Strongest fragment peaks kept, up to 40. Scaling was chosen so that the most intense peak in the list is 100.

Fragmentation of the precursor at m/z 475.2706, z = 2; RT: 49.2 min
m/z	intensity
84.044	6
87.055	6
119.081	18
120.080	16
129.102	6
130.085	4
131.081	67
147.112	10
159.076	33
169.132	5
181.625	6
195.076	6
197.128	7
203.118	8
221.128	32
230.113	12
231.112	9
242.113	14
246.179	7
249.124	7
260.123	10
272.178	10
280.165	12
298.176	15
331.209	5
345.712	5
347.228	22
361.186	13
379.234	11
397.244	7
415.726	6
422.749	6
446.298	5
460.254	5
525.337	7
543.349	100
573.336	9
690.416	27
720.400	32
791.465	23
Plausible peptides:
1) SATFPVTVK (0.99)
Mods: none | Elemental formula: C44H72N10O13 | Error: -1.5 ppm | Peptide ends: one end was not made by the enzyme | Order not fixed by the main ion series: S1-A2
What each peak is: 120.080 [immonium F], 129.102 [y1-H2O], 130.085 [y1-NH3], 131.081 [a2], 147.112 [y1], 159.076 [b2], 169.132 [int. PV-CO], 197.128 [int. PV], 221.128 [int. TF-CO], 231.112 [int. TF-H2O], 242.113 [b3-H2O], 246.179 [y2], 249.124 [int. TF], 260.123 [b3], 272.178 [y5++], 280.165 [int. PVT-H2O], 298.176 [int. PVT], 345.712 [y6++], 347.228 [y3], 397.244 [int. PVTV], 422.749 [y8-H2O++], 446.298 [y4], 525.337 [y5-H2O], 543.349 [y5], 690.416 [y6], 791.465 [y7]

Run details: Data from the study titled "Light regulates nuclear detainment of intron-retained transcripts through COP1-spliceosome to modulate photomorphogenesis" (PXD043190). Source organism: Arabidopsis thaliana. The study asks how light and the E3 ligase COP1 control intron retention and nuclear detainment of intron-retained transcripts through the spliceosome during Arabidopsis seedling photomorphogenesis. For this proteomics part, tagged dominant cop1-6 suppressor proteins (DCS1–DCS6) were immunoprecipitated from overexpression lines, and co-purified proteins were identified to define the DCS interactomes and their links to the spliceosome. The sample: genotype: DCS2 overexpression (YFP tag); treatment: immunoprecipitation bait DCS2 (YFP tag). Proteolysis was carried out with trypsin. MS/MS on Orbitrap Fusion, fragmentation by HCD.